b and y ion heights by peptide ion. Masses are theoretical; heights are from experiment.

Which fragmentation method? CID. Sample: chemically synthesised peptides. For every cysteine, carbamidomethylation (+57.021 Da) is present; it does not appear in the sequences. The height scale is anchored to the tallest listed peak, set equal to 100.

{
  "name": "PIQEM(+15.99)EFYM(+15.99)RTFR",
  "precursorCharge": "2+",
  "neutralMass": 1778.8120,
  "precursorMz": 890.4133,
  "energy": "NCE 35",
  "msms": [
  {"mz": 322.19, "height": 12, "label": "y2"},
  {"mz": 339.20, "height": 19, "label": "b3"},
  {"mz": 423.24, "height": 31, "label": "y3"},
  {"mz": 445.22, "height": 12, "label": "y6 2+"},
  {"mz": 468.25, "height": 25, "label": "b4"},
  {"mz": 579.34, "height": 25, "label": "y4"},
  {"mz": 615.28, "height": 19, "label": "b5"},
  {"mz": 656.79, "height": 56, "label": "y9 2+"},
  {"mz": 679.30, "height": 6, "label": "b10 2+"},
  {"mz": 726.37, "height": 25, "label": "y5"},
  {"mz": 729.82, "height": 12, "label": "b11 2+"},
  {"mz": 744.32, "height": 100, "label": "b6"},
  {"mz": 785.34, "height": 31, "label": "y11 2+"},
  {"mz": 803.36, "height": 25, "label": "b12 2+"},
  {"mz": 841.89, "height": 44, "label": "y12 2+"},
  {"mz": 1036.50, "height": 56, "label": "y7"},
  {"mz": 1054.45, "height": 6, "label": "b8"},
  {"mz": 1165.55, "height": 12, "label": "y8"},
  {"mz": 1312.58, "height": 25, "label": "y9"},
  {"mz": 1357.59, "height": 12, "label": "b10"},
  {"mz": 1605.71, "height": 38, "label": "b12"}
]
}

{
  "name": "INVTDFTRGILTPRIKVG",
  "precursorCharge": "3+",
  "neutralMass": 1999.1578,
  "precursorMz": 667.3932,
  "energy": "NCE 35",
  "msms": [
  {"mz": 228.13, "height": 11, "label": "b2"},
  {"mz": 327.20, "height": 4, "label": "b3"},
  {"mz": 335.22, "height": 1, "label": "y6 2+"},
  {"mz": 385.75, "height": 1, "label": "y7 2+"},
  {"mz": 428.25, "height": 2, "label": "b4"},
  {"mz": 442.29, "height": 2, "label": "y8 2+"},
  {"mz": 527.34, "height": 2, "label": "y10 2+"},
  {"mz": 543.28, "height": 2, "label": "b5"},
  {"mz": 559.30, "height": 5, "label": "b10 2+"},
  {"mz": 572.39, "height": 5, "label": "y5"},
  {"mz": 605.39, "height": 4, "label": "y11 2+"},
  {"mz": 615.85, "height": 5, "label": "b11 2+"},
  {"mz": 655.92, "height": 12, "label": "y12 2+"},
  {"mz": 690.35, "height": 1, "label": "b6"},
  {"mz": 729.45, "height": 18, "label": "y13 2+"},
  {"mz": 770.49, "height": 10, "label": "y7"},
  {"mz": 786.96, "height": 31, "label": "y14 2+"},
  {"mz": 791.39, "height": 3, "label": "b7"},
  {"mz": 792.95, "height": 2, "label": "b14 2+"},
  {"mz": 837.49, "height": 90, "label": "y15 2+"},
  {"mz": 849.49, "height": 6, "label": "b15 2+"},
  {"mz": 883.57, "height": 12, "label": "y8"},
  {"mz": 887.02, "height": 100, "label": "y16 2+"},
  {"mz": 913.54, "height": 25, "label": "b16 2+"},
  {"mz": 944.04, "height": 46, "label": "y17 2+"},
  {"mz": 1004.52, "height": 3, "label": "b9"},
  {"mz": 1053.68, "height": 1, "label": "y10"},
  {"mz": 1117.60, "height": 3, "label": "b10"}
]
}

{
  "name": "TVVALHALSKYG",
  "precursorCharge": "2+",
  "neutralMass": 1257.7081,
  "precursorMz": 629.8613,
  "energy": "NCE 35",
  "msms": [
  {"mz": 201.12, "height": 7, "label": "b2"},
  {"mz": 239.10, "height": 10, "label": "y2"},
  {"mz": 300.19, "height": 10, "label": "b3"},
  {"mz": 367.20, "height": 12, "label": "y3"},
  {"mz": 371.23, "height": 9, "label": "b4"},
  {"mz": 388.21, "height": 5, "label": "y7 2+"},
  {"mz": 403.25, "height": 1, "label": "b8 2+"},
  {"mz": 446.77, "height": 1, "label": "b9 2+"},
  {"mz": 454.23, "height": 14, "label": "y4"},
  {"mz": 480.27, "height": 11, "label": "y9 2+"},
  {"mz": 484.31, "height": 8, "label": "b5"},
  {"mz": 510.81, "height": 21, "label": "b10 2+"},
  {"mz": 529.80, "height": 62, "label": "y10 2+"},
  {"mz": 567.31, "height": 11, "label": "y5"},
  {"mz": 592.35, "height": 100, "label": "b11 2+"},
  {"mz": 621.37, "height": 27, "label": "b6"},
  {"mz": 638.35, "height": 9, "label": "y6"},
  {"mz": 692.41, "height": 17, "label": "b7"},
  {"mz": 775.41, "height": 36, "label": "y7"},
  {"mz": 805.49, "height": 35, "label": "b8"},
  {"mz": 888.49, "height": 14, "label": "y8"},
  {"mz": 892.53, "height": 27, "label": "b9"},
  {"mz": 959.53, "height": 15, "label": "y9"},
  {"mz": 1020.62, "height": 34, "label": "b10"},
  {"mz": 1058.60, "height": 18, "label": "y10"}
]
}